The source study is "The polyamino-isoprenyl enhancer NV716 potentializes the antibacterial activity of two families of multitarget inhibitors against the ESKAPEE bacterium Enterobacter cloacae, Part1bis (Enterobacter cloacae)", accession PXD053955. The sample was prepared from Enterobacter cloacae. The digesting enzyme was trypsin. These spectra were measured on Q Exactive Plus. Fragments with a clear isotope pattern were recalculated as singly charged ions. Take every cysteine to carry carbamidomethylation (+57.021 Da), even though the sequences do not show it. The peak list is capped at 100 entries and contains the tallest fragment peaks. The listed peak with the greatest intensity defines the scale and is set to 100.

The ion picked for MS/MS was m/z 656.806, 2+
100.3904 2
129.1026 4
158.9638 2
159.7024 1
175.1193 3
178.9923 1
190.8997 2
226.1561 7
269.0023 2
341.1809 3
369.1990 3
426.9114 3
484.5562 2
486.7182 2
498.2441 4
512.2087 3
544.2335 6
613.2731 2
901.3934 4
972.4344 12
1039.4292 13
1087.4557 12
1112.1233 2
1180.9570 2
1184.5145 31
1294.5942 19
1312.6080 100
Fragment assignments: 1312.6080 p; 1184.5145 y10; 972.4344 y8; 1087.4557 y9; 226.1561 b2; 544.2335 y9^2; 498.2441 y4; 901.3934 y7; 369.1990 y3; 175.1193 y1; 341.1809 b3; 613.2731 y5; 486.7182 y8^2
First choice: KPN[Deamidated]ACKDEHGR
Certainty: 0.99
PTMs: deamidation on N3
Elemental formula: C52H85N19O19S
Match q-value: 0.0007
Protein: Inosine-5'-monophosphate dehydrogenase (guaB, A0A330EP11)
Location: 207-217
Protein's organism: Enterobacter cloacae